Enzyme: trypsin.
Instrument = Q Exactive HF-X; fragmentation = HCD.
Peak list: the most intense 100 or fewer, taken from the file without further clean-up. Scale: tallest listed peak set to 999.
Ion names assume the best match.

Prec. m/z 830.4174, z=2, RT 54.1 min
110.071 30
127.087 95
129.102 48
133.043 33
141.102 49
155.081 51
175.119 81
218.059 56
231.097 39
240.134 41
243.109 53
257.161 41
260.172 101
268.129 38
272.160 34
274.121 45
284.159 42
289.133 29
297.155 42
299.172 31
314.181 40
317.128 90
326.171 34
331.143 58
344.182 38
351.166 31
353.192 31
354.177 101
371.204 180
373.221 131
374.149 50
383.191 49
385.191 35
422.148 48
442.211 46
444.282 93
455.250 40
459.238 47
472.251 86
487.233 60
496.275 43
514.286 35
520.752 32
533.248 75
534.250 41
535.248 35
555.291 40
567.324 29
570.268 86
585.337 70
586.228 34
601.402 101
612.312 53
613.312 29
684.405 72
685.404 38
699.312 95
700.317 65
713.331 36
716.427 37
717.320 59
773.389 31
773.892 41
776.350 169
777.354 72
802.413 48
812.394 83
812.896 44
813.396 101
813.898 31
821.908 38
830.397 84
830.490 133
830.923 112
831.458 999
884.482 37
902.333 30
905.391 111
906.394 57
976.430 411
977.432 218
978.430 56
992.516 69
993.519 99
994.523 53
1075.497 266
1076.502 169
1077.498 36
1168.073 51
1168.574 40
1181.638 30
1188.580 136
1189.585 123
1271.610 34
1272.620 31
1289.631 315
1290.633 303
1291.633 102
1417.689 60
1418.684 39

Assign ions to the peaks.
175.12	y1
373.22	y3
533.25	y4
776.35	y6
905.39	y7
976.43	y8
1075.50	y9
1188.58	y10
1289.63	y11
1417.69	y12
371.20	b2
472.25	b3
585.34	b4
684.41	b5
884.48	b7
1271.61	y11-H2O
353.19	b2-H2O
354.18	b2-NH3
567.32	b4-H2O
555.29	b9-H2O++
821.91	p-NH3++
133.04	immonium C(cam)
534.25	y4 isotope
685.40	b5 isotope
777.35	y6 isotope
906.39	y7 isotope
977.43	y8 isotope
978.43	y8 2nd isotope
1076.50	y9 isotope
1077.50	y9 2nd isotope
1189.59	y10 isotope
1272.62	y11-H2O isotope
1290.63	y11 isotope
1291.63	y11 2nd isotope
1418.68	y12 isotope

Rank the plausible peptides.
- K(gg)QTLVAEGWC(cam)PTR (99%)

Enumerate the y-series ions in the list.
y1, y3, y4, y6, y7, y8, y9, y10, y11 and y12.

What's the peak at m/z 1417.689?
That's y12 at m/z 1417.689, in other words the last 12 residues (QTLVAEGWCPTR), charge 1+.